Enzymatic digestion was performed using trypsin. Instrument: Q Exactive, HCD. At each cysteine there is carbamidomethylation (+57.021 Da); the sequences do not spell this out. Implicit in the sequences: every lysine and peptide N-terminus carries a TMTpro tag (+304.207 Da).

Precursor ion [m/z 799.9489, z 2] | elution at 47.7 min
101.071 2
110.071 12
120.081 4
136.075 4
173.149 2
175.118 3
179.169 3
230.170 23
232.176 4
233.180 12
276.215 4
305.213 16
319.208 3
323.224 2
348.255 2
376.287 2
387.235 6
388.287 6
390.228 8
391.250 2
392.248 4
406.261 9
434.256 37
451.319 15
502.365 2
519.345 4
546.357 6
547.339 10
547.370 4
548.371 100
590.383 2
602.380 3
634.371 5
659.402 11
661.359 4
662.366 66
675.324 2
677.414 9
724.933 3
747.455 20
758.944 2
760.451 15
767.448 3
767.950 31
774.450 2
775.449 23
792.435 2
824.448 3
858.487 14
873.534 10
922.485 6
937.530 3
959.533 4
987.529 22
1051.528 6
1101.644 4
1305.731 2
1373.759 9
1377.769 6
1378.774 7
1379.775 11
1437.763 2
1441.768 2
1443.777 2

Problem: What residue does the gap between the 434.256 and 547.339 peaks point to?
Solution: gap=113.083; residue=leucine or isoleucine (L/I); residue mass=113.084

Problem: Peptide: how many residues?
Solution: 8 residues.

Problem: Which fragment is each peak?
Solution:
m/z 451.319: y1
m/z 548.371: y2
m/z 677.414: y3
m/z 824.448: y4
m/z 937.530: y5
m/z 434.256: b1
m/z 547.339: b2
m/z 662.366: b3
m/z 775.449: b4
m/z 922.485: b5
m/z 1051.528: b6
m/z 659.402: y3-H2O
m/z 760.451: y4-CH4SO
m/z 873.534: y5-CH4SO
m/z 1101.644: y7-CH4SO
m/z 858.487: b5-CH4SO
m/z 987.529: b6-CH4SO
m/z 406.261: a1
m/z 519.345: a2
m/z 634.371: a3
m/z 747.455: a4
m/z 767.950: precursor-CH4SO²⁺
m/z 305.213: tag ion

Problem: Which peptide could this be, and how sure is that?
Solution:
- ELDIM[+15.9949]EPK	secure

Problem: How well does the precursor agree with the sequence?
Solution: The theoretical value, m/z 799.9514, yields a relative error of -3.1 ppm.

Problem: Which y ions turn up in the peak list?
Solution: y1, y2, y3, y4 and y5.

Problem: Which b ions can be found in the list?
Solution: b1, b2, b3, b4, b5 and b6.

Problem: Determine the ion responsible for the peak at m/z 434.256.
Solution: mz=434.256; ion=b1; description=the first residue (E), charge 1+